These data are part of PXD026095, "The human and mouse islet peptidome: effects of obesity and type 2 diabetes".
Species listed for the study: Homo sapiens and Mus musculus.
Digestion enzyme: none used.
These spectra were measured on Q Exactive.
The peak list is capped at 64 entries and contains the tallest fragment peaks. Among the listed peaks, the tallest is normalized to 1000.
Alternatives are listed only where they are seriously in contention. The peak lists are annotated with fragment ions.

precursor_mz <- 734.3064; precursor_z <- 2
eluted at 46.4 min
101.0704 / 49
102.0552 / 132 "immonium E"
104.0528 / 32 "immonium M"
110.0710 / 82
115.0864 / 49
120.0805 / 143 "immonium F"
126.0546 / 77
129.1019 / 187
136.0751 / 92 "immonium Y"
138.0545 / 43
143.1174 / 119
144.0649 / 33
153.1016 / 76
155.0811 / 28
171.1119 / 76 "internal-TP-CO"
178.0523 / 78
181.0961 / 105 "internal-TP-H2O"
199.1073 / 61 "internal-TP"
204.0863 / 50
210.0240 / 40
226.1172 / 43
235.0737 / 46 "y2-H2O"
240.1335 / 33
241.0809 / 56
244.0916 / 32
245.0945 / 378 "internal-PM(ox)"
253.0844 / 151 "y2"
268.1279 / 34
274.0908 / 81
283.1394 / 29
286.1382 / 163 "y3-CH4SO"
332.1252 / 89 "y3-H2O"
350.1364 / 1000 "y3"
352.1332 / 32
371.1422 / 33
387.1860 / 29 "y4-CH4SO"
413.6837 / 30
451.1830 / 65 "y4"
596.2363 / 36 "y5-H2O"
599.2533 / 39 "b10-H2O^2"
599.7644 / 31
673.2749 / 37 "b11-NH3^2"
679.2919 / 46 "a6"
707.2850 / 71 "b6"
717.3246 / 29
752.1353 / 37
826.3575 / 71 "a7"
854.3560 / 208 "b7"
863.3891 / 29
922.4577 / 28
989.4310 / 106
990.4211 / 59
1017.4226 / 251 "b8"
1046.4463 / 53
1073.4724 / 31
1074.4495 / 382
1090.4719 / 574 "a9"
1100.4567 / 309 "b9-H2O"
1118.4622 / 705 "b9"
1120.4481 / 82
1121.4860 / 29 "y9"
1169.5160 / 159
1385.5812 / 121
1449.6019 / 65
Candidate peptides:
#1 C(cam)GERGFFYTPM(ox)S (probable, 90%)
Modifications: carbamidomethylation on C1 and oxidation on M11
Monoisotopic mass: 1466.5959 Da
Mass error: +1.6 ppm
Intensity explained: 66%
Cleavages seen: 6 of 11
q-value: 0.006
Precursor neutral mass: 1466.598 Da
Order not fixed by the main ion series: C1-E3, R4-F6, M11-S12